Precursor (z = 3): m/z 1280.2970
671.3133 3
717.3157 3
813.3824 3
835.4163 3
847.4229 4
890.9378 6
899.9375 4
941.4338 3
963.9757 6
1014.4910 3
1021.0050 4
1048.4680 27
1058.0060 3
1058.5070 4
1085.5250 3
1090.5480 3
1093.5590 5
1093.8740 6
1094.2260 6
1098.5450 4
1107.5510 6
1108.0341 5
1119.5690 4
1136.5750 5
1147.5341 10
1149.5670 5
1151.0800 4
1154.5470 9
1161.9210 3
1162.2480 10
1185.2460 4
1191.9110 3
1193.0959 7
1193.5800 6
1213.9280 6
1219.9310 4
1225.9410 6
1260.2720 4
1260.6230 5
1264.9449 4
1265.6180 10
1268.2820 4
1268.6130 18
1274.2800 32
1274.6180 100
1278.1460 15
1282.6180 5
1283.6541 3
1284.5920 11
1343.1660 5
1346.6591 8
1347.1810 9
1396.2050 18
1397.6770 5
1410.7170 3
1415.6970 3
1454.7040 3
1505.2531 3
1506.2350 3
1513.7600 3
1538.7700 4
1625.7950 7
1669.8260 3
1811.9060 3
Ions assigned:
y9	941.4338
y11	1154.5470
y13	1410.7170
y15	1538.7700
y16	1625.7950
y18	1811.9060
y20++	1021.0050
y21++	1085.5250
y22++	1149.5670
y23++	1193.0959
y25++	1278.1460
y26++	1346.6591
y27++	1396.2050
y28++	1505.2531
b6	717.3157
b8	1048.4680
b9	1147.5341
b10	1284.5920
b11++	671.3133
b12	1454.7040
b14	1669.8260
b14++	835.4163
b15++	899.9375
b16++	963.9757
b17++	1014.4910
b18++	1058.0060
b19++	1107.5510
b24++	1343.1660
b27++	1513.7600
y12-NH3	1265.6180
b7-NH3	813.3824
b15-H2O++	890.9378
b19-H2O++	1098.5450
parent-H2O+++	1274.2800
parent-NH3+++	1274.6180
b18++ 13C	1058.5070
Putative peptide: SNTEERLW(+31.99)VHGLSKEQTSVSGAQKGRKQGGSQSSY
Estimated confidence: 90%
Modified residues: dioxidation on W8 | Explained intensity: 70% | From protein: Semenogelin-1 (SEMG1, P04279) | Position in protein: 160-194

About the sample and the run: Sampled organism(s): Homo sapiens. The sample: material: sperm; extract: acid-extracted protamines, gel bands of protamine 1 and 2. Protease: chymotrypsin. Instrument used: Orbitrap Fusion Lumos.